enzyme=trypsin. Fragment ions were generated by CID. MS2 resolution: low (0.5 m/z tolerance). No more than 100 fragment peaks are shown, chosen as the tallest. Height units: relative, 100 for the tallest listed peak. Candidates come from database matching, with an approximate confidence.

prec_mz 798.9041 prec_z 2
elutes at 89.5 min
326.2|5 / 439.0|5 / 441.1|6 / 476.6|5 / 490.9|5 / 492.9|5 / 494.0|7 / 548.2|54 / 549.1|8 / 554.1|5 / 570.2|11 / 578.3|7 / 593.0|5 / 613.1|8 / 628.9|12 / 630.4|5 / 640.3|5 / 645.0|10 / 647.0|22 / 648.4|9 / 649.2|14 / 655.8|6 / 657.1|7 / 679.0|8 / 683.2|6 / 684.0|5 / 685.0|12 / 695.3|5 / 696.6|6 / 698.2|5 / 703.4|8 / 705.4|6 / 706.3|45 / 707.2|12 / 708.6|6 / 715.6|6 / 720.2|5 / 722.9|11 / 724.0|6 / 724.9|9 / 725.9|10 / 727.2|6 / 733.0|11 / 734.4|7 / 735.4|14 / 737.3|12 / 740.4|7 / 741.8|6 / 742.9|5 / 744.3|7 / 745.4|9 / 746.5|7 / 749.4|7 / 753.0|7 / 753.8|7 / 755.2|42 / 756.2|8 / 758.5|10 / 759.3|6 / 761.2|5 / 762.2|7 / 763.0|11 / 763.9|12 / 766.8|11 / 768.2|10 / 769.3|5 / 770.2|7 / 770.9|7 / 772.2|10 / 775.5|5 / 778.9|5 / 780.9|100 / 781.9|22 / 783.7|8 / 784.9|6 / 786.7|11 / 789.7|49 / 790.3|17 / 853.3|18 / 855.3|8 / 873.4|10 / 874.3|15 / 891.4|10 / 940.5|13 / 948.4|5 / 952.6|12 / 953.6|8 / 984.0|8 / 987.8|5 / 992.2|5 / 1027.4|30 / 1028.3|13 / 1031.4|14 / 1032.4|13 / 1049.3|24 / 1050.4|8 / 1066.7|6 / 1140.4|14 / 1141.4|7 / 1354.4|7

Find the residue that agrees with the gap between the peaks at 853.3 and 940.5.
The spacing comes out at 87.2. That corresponds to serine (S), residue mass 87.0.

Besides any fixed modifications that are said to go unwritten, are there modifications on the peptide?
No, none.

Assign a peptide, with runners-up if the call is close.
1. NQTLLSSFGTPFER (confidence 0.99)

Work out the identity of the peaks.
y4 = 548.2 | y5 = 649.2 | y6 = 706.3 | y7 = 853.3 | y8 = 940.5 | y9 = 1027.4 | y10 = 1140.4 | y13(2+) = 741.8 | b5 = 570.2 | b7 = 744.3 | b8 = 891.4 | b9 = 948.4 | b10 = 1049.3 | b3-18 = 326.2 | b4-18 = 439.0 | b6-17 = 640.3 | b8-18 = 873.4 | b8-17 = 874.3 | b10-18 = 1031.4 | precursor-18(2+) = 789.7 | y4 M+1 = 549.1 | y6 M+1 = 707.2 | y9 M+1 = 1028.3 | b10 M+1 = 1050.4 | y10 M+1 = 1141.4